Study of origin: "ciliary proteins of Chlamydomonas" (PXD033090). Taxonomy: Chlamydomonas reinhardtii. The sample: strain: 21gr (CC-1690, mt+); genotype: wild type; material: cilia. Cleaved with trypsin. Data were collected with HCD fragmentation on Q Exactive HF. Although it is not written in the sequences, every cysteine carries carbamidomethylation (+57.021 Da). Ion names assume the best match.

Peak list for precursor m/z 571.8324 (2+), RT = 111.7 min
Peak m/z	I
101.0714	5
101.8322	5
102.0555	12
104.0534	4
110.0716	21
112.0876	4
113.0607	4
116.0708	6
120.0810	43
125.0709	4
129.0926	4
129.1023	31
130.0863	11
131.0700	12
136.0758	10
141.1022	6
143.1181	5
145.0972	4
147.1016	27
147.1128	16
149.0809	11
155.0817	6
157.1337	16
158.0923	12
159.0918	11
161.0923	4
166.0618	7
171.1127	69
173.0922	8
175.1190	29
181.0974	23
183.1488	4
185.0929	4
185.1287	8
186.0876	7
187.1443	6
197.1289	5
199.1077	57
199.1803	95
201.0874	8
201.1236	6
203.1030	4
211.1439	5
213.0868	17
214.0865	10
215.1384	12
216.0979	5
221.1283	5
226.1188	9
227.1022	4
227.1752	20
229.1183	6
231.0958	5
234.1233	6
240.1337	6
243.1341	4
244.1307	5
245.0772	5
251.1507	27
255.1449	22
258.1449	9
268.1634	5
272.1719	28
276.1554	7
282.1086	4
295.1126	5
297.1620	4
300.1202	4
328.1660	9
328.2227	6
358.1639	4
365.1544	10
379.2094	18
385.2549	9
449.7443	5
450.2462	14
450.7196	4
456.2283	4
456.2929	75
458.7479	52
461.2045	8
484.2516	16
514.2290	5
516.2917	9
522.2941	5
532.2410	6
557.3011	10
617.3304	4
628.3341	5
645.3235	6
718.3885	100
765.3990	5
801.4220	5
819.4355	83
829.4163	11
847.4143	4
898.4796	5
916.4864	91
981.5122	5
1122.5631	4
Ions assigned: 175.12 (y1 +R); 272.17 (y2 +P); 385.25 (y3 +L); 456.29 (y4 +A); 718.39 (y6 +FD); 819.44 (y7 +T); 916.49 (y8 +P); 458.75 (y8(2+)); 227.18 (b2 +LL); 158.09 (y1-NH3); 255.14 (y2-NH3); 801.42 (y7-H2O); 898.48 (y8-H2O); 449.74 (y8-H2O(2+)); 199.18 (a2); 157.13 (internal AL-CO); 171.11 (internal PT-CO); 181.10 (internal PT-H2O); 183.15 (internal LP-CO); 185.13 (internal AL); 199.11 (internal PT); 211.14 (internal LP); 461.20 (internal PTFD); 532.24 (internal PTFDA); 645.32 (internal PTFDAL); 112.09 (immonium R-NH3); 120.08 (immonium F)
Peptide candidates:
- LLPTFDALPR 99%
Modifications: none
Chemical formula: C54H87N13O14
Mass error: +0.6 ppm
Bonds covered: 7 of 9
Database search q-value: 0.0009
From protein: Uncharacterized protein (CHLRE_04g215250v5, A0A2K3DTS5)
Position in protein: 256-265
Species: Chlamydomonas reinhardtii
Precursor neutral mass: 1141.650 Da